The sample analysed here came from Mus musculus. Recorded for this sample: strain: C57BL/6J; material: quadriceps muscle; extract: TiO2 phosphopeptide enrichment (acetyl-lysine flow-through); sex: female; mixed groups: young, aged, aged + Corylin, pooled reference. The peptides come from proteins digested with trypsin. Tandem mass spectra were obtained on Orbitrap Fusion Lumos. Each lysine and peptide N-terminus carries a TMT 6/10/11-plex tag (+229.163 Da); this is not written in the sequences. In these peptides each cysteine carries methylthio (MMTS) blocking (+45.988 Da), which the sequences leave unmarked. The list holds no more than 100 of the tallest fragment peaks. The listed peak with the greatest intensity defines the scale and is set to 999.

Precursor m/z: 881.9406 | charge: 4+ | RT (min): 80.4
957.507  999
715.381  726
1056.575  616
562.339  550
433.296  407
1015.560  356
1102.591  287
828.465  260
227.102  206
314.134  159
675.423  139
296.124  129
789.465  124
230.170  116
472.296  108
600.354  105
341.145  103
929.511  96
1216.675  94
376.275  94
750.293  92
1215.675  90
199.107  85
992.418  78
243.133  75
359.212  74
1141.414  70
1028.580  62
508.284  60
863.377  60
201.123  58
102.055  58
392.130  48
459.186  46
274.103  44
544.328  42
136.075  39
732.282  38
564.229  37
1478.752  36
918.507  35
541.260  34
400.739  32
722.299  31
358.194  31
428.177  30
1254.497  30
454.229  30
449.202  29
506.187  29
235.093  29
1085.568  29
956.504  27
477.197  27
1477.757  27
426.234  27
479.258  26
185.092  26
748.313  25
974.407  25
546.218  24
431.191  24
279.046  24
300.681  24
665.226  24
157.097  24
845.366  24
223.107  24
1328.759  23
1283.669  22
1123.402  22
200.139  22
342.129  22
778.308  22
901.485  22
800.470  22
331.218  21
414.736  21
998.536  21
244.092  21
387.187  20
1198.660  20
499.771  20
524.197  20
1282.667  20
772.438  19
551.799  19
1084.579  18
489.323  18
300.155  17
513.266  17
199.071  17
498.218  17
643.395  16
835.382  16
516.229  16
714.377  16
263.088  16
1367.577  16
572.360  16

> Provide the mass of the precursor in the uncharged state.
The neutral mass is 3523.733 Da, from (m/z − 1.00728) × 4.

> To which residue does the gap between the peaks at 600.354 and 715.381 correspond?
Gap: 115.027 | Match: aspartate (D) | Residue mass: 115.027

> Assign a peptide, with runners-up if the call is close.
ELQDIEVPESYSGELECIISPENIEGK
Match probability: 99%

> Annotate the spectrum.
102.055: E immonium
136.075: Y immonium
157.097: SP-28 internal
185.092: SP internal
199.107: PE-28 internal
201.123: IS internal
227.102: PE internal
230.170: tag ion
235.093: CI-28 internal
243.133: IE internal
244.092: QD internal
263.088: CI internal
274.103: SGE internal
279.046: EC internal
296.124: PES-18 internal
300.155: GEL internal
314.134: PES internal
331.218: a1
341.145: PEN internal
359.212: b1
376.275: y1
387.187: SGEL internal
392.130: LEC internal
428.177: SPEN internal
433.296: y2
454.229: PENI internal
472.296: b2
477.197: PESY internal
499.771: y7-17(2+)
508.284: y7(2+)
544.328: y3-18
551.799: y8(2+)
562.339: y3
564.229: PESYS internal
572.360: a3
600.354: b3
675.423: y4
715.381: b4
772.438: y5-17
789.465: y5
800.470: a5
828.465: b5
901.485: y6-17
918.507: y6
929.511: a6
957.507: b6
998.536: y7-17
1015.560: y7
1028.580: a7
1056.575: b7
1084.579: y8-18
1085.568: y8-17
1102.591: y8
1215.675: y9
1216.675: y9 isotope
1282.667: b9
1283.669: b9 isotope
1328.759: y10
1477.757: y11
1478.752: y11 isotope

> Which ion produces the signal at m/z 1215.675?
For m/z 1215.675, the assignment is y9: the last 9 residues (ISPENIEGK), charge 1+.

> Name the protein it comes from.
Titin (Ttn, A2ASS6), residues 2278 to 2304.